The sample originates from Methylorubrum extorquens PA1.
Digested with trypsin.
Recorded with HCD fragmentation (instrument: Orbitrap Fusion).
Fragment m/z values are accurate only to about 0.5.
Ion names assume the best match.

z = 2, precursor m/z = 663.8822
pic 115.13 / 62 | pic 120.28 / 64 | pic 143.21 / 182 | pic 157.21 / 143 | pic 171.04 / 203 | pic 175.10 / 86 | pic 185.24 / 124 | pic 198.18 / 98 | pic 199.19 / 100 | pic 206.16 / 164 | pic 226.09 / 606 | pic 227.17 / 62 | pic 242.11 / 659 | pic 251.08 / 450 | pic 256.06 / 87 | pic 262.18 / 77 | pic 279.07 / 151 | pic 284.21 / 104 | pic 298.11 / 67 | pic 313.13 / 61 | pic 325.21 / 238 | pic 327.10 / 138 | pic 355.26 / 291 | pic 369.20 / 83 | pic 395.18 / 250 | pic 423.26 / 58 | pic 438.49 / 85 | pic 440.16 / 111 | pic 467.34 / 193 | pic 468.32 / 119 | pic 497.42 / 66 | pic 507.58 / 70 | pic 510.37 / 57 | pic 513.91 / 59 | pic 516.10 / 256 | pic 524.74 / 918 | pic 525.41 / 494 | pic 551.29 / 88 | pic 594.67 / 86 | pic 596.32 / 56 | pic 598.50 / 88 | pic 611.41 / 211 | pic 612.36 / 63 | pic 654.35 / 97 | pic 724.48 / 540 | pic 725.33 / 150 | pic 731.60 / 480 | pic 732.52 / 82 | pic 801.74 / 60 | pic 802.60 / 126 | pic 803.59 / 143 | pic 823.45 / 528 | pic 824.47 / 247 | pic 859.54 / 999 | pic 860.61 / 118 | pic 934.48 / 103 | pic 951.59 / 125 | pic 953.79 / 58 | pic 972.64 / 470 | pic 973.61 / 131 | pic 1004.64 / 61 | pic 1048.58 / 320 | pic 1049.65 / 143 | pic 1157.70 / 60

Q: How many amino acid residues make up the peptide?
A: The peptide has 13 residues.

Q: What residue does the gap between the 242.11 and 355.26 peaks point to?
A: The separation is 113.15, consistent with leucine or isoleucine (L/I) at residue mass 113.08.

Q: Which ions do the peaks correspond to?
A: 143.21 a(2), 157.21 y(1)-H2O, 171.04 b(2), 175.10 y(1), 242.11 b(3), 262.18 y(2), 355.26 b(4), 497.42 a(6), 507.58 b(6)-H2O, 525.41 b(6), 596.32 b(7), 731.60 y(6), 732.52 y(6) 13C, 802.60 y(7), 859.54 y(8), 860.61 y(8) 13C, 972.64 y(9), 973.61 y(9) 13C

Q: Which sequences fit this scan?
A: {"AVAILGAPC(cam)LVSR": "99%"}